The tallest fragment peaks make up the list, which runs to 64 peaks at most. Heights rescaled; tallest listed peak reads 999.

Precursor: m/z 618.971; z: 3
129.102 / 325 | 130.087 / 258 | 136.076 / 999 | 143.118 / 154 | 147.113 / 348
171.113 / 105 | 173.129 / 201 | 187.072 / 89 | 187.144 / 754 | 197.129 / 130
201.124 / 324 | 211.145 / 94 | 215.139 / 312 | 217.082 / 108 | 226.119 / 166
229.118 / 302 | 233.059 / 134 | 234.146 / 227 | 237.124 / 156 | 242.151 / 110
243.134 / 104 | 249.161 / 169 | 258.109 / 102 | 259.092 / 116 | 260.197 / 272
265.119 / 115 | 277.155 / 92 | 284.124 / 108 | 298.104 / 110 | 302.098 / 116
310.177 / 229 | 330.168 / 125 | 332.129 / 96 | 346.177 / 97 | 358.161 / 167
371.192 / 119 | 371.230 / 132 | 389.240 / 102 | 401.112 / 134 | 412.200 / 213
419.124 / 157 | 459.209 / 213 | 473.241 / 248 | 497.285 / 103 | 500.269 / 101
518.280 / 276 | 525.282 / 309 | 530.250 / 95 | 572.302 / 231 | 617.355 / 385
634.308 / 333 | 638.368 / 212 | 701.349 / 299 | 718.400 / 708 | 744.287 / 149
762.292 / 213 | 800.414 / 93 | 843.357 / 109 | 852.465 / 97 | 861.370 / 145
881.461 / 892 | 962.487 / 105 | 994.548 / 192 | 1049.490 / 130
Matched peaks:
147.113 y1 +K
260.197 y2 +I
389.240 y3 +E
518.280 y4 +E
617.355 y5 +V
718.400 y6 +T
881.461 y7 +Y
994.548 y8 +L
215.139 b2 +TL
530.250 b5 +EGE
762.292 b7 +CE
861.370 b8 +V
129.102 y1-H2O
130.087 y1-NH3
371.230 y3-H2O
500.269 y4-H2O
197.129 b2-H2O
744.287 b7-H2O
843.357 b8-H2O
187.144 a2
173.129 internal-TV-CO
187.072 internal-EG
201.124 internal-TV
229.118 internal-EV
233.059 internal-EC
237.124 internal-YT-CO
243.134 internal-LE
249.161 internal-LY-CO
259.092 internal-EE
265.119 internal-YT
277.155 internal-LY
330.168 internal-TVE
332.129 internal-CEV
358.161 internal-VEE
419.124 internal-EGEC
459.209 internal-TVEE
136.076 Imm-Y
Rank 1: TLEGECEVLYTVEEIK
Conf.: near certain
Modifications: none
Chemical formula: C81H131N17O30S
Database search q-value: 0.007
Measured neutral mass: 1853.891 Da
Order taken from the database: T1-L2, E3-E5, C6-E7

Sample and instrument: Enzymatic digestion was performed using trypsin. Fragmentation mode: HCD.